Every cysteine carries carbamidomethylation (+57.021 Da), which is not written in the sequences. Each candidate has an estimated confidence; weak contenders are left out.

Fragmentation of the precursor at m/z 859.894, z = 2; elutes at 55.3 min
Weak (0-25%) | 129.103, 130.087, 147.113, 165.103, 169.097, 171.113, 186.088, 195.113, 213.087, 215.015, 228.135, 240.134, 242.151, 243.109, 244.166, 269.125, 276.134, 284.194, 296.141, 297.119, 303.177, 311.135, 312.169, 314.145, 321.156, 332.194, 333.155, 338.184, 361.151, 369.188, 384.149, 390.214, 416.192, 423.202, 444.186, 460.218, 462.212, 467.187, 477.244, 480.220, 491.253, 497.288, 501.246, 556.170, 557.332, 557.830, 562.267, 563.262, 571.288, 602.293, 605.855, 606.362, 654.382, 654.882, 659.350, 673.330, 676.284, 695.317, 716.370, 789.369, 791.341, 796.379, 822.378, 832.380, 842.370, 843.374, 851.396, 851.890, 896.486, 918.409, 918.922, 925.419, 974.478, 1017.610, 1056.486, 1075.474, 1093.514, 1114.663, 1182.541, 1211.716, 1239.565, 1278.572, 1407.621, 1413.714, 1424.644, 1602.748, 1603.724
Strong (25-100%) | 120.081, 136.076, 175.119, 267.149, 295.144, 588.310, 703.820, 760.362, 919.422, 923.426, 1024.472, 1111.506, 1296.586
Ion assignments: imm F = 120.081; imm Y = 136.076; y1+ = 175.119; internal-QG = 186.088; internal-QGG = 243.109; a2+ = 267.149; internal-FQ = 276.134; b2+ = 295.144; internal-QGGA = 314.145; y2-NH3+ = 321.156; internal-FQG = 333.155; y2+ = 338.184; b3+ = 423.202; y7++ = 462.212; b4+ = 480.220; y3+ = 501.246; y4+ = 602.293; y5+ = 673.330; b7+ = 695.317; y13-H2O++ = 703.820; y6+ = 760.362; y7+ = 923.426; y8+ = 1024.472; y9+ = 1111.506; y10+ = 1182.541; y11+ = 1239.565; y12-H2O+ = 1278.572; y12+ = 1296.586; y13-NH3+ = 1407.621; y13+ = 1424.644
Proposed peptide: FFQGGASTYSATYYR
Probability: 99%
Theoretical neutral mass: 1717.7736 Da; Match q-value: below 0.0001; Taxon: Ectocarpus siliculosus

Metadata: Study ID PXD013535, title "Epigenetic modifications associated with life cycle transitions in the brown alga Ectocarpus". The specimen is from Ectocarpus siliculosus. Sample details: strain: Ec32; material: histones from isolated nuclei; extract: acid-extracted histones, SDS-PAGE gel band, protease digest. Proteolysis: trypsin. Instrument and fragmentation method: Q Exactive HF-X, HCD.